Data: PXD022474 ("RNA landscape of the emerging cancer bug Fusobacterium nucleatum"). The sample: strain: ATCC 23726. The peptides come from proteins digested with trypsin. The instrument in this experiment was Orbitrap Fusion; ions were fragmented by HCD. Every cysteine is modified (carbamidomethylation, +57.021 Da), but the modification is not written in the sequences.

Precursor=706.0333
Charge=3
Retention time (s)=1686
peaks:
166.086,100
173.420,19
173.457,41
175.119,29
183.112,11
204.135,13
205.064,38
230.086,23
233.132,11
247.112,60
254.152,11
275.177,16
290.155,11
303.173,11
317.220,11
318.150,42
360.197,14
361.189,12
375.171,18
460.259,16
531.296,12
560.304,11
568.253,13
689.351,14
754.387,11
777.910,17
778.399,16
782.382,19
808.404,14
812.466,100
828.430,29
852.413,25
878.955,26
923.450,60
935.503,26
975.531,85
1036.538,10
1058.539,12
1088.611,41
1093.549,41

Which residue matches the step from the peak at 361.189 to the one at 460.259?
The distance between the peaks is 99.070, which fits the residue mass of valine (V), 99.068.

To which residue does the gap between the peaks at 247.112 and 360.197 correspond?
With a residue mass of 113.084, leucine or isoleucine (L/I) matches the gap of 113.085.

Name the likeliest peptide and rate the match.
VM(+15.99)LTTGGTGGHIYPALAVADR
Est. probability: 99%
Competing matches: n/a

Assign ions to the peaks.
812.47 = y8, 975.53 = y9, 247.11 = b2, 1088.61 = y10, 828.43 = y17 2+, 175.12 = y1, 878.96 = y18 2+, 935.50 = y19 2+, 777.91 = y16 2+, 460.26 = y4, 360.20 = b3, 531.30 = y5, 361.19 = y3, 183.11 = b2-CH4SO

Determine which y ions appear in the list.
y1, y3, y4, y5, y8, y9, y10, y16, y17, y18 and y19.